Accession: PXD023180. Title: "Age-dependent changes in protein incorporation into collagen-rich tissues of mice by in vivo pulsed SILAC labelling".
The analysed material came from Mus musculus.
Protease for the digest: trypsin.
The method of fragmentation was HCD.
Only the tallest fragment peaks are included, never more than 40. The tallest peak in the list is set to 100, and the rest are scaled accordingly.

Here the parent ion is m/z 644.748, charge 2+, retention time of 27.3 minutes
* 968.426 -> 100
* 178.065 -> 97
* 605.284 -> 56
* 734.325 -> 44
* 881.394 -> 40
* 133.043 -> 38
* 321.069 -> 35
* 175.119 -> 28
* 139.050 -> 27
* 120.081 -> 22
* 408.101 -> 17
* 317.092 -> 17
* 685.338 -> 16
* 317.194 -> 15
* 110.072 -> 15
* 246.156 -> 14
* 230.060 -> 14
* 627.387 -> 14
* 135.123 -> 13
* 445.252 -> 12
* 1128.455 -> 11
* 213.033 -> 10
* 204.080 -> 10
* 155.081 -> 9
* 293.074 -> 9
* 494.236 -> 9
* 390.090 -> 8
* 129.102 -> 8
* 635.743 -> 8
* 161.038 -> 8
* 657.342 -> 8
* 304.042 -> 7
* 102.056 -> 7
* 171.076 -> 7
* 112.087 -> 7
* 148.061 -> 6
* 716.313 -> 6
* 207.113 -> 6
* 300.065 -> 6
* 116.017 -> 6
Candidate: C[+57.0215]C[+57.0215]SFEC[+57.0215]QAAR (almost certain)
PTMs: carbamidomethylation on C1, carbamidomethylation on C2 and carbamidomethylation on C6; Elemental formula: C49H77N17O18S3; Bonds covered: 9 of 9; From protein: Collagen alpha-1(VI) chain (Col6a1, Q04857); Peptide ends: one end was not made by the enzyme; Order taken from the database: none
Matched peaks:
- y1 +R, 175.119
- y2 +A, 246.156
- y3 +A, 317.194
- y4 +Q, 445.252
- y5 +C[+57.0215], 605.284
- y6 +E, 734.325
- y7 +F, 881.394
- y8 +S, 968.426
- y9 +C[+57.0215], 1128.455
- b2 +C[+57.0215]C[+57.0215], 321.069
- b3 +S, 408.101
- y6-H2O, 716.313
- b3-H2O, 390.090
- a1, 133.043
- a2, 293.074
- parent-H2O^2+, 635.743
- E immonium, 102.056
- R-NH3 immonium, 112.087
- F immonium, 120.081